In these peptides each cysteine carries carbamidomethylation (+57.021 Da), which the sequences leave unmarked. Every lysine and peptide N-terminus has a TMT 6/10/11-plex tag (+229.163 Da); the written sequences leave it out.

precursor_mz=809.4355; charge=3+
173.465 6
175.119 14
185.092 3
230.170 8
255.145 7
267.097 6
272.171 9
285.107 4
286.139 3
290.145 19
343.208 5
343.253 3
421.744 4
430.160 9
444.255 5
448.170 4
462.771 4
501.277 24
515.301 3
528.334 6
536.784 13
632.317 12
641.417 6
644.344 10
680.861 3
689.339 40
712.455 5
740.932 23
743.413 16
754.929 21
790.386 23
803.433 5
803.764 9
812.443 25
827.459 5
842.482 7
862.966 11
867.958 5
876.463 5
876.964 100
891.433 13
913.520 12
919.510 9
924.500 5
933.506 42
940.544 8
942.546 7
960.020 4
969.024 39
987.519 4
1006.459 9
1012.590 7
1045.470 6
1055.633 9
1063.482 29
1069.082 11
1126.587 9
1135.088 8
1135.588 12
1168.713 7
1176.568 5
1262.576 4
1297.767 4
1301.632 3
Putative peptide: GVEEVVAVINDFYKDDR 0.99
Modified residues: only the fixed ones
Monoisotopic mass: 2425.2895 Da
Error: -2.0 ppm
Intensity explained: 19%
Cleavages seen: 10 of 16
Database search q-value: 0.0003
Precursor neutral mass: 2425.285 Da
Peak annotations:
173.465 6 none
175.119 14 y1
185.092 3 none
230.170 8 whole tag
255.145 7 none
267.097 6 none
272.171 9 none
285.107 4 none
286.139 3 none
290.145 19 y2
343.208 5 none
343.253 3 none
421.744 4 none
430.160 9 none
444.255 5 none
448.170 4 none
462.771 4 none
501.277 24 none
515.301 3 b3
528.334 6 none
536.784 13 y6^2
632.317 12 none
641.417 6 none
644.344 10 b4
680.861 3 none
689.339 40 none
712.455 5 none
740.932 23 none
743.413 16 b5
754.929 21 none
790.386 23 none
803.433 5 precursor-H2O^3
803.764 9 precursor-NH3^3
812.443 25 none
827.459 5 none
842.482 7 b6
862.966 11 none
867.958 5 none
876.463 5 none
876.964 100 none
891.433 13 none
913.520 12 b7
919.510 9 none
924.500 5 none
933.506 42 none
940.544 8 none
942.546 7 none
960.020 4 none
969.024 39 none
987.519 4 none
1006.459 9 none
1012.590 7 b8
1045.470 6 none
1055.633 9 none
1063.482 29 none
1069.082 11 b15^2
1126.587 9 b16^2
1135.088 8 none
1135.588 12 none
1168.713 7 none
1176.568 5 none
1262.576 4 none
1297.767 4 none
1301.632 3 y8

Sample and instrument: Organism: Thermochaetoides thermophila. Experimental condition: strain: CGMCC 3.17990; material: mycelium; medium: CCM medium; time: 3 days growth; temperature: 30, 50 and 55 °C mixed in one TMT set; fraction: 1. The digestion used trypsin. Spectra were recorded on Q Exactive Plus using HCD fragmentation.